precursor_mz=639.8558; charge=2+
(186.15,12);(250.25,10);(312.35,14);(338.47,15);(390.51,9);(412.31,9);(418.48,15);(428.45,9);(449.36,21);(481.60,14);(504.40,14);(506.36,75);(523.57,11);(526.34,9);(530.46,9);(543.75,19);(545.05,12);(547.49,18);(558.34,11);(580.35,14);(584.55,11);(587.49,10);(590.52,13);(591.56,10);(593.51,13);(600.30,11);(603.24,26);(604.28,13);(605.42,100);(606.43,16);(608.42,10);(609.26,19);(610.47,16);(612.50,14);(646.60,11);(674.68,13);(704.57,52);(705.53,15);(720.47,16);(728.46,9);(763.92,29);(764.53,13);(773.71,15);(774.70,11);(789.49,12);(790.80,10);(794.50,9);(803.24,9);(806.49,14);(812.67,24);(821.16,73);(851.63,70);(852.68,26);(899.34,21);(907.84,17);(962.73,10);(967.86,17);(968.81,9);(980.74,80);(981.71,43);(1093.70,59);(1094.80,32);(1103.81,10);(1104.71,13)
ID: [Carbamidomethyl]-KLEFVVGHHR - possible, 60%; else K[Carbamidomethyl]LEFVVGHHR - unlikely, 30%
These differ only in where the modification sits.
Organism: Drosophila melanogaster
Explained peaks under the best match: {"b1+": 186.15, "y2+": 312.35, "b3+": 428.45, "y3+": 449.36, "y4+": 506.36, "a4+ or y9++": 547.49, "y5+": 605.42, "y5+ M+1": 606.43, "b5+": 674.68, "y6+": 704.57, "y6+ M+1": 705.53, "b6+": 773.71, "b7-H2O+": 812.67, "y7+": 851.63, "y7+ M+1": 852.68, "y8+": 980.74, "y8+ M+1": 981.71, "y9+": 1093.70, "y9+ M+1": 1094.80, "b9+": 1104.71}

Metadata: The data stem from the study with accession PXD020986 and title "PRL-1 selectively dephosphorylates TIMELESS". Sample source (organism): Drosophila melanogaster. Experimental condition: strain: S2; material: cells, immunoprecipitated gel band. The digest was prepared with trypsin. Acquired on LTQ Orbitrap Elite with CID. Expect fragment mass errors of up to 0.5 m/z.